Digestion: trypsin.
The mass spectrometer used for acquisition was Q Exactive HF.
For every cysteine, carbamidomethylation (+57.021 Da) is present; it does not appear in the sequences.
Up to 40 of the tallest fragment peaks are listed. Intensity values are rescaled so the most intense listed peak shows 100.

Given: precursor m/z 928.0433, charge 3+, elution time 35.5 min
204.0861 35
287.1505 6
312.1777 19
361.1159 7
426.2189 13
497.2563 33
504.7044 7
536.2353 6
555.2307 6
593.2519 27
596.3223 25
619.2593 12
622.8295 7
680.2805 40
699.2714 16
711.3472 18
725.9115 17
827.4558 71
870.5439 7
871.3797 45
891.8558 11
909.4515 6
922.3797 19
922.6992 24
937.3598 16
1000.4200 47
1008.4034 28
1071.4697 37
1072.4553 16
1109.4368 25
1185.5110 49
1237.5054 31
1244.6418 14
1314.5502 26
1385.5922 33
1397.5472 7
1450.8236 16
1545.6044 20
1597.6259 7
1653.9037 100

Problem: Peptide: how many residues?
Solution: Peptide length = 23 residues.

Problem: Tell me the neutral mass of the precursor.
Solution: 2781.108 Da, obtained as 3 × (m/z − 1.00728).

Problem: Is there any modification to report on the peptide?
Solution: The answer is no.

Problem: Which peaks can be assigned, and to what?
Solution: 312.18 -> y2+ +HR | 426.22 -> y3+ +N | 497.26 -> y4+ +A | 596.32 -> y5+ +V | 711.35 -> y6+ +D | 871.38 -> y7+ +C | 1000.42 -> y8+ +E | 1071.47 -> y9+ +A | 536.24 -> y9++ | 1185.51 -> y10+ +N | 1314.55 -> y11+ +E | 1385.59 -> y12+ +A | 1545.60 -> y13+ +C | 593.25 -> b4+ | 680.28 -> b5+ +S | 937.36 -> b7+ +PC | 1008.40 -> b8+ +A | 504.70 -> b8++ | 1109.44 -> b9+ +T | 555.23 -> b9++ | 1237.51 -> b10+ +Q | 619.26 -> b10++ | 1397.55 -> b11+ +C | 699.27 -> b11++ | 1597.63 -> b13+ +AE | 891.86 -> b15++ +NA | 287.15 -> b2-NH3+ | 922.38 -> parent-NH3+++ | 361.12 -> internal-CAE

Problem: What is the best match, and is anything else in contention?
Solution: FRCESPCATQCAENAECDVANHR
Estimated probability: 0.99

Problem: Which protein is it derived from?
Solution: EGF-like domain-containing protein (A0A7M7H6K5), residues 192 to 214 (other genes whose proteins hold it: 1).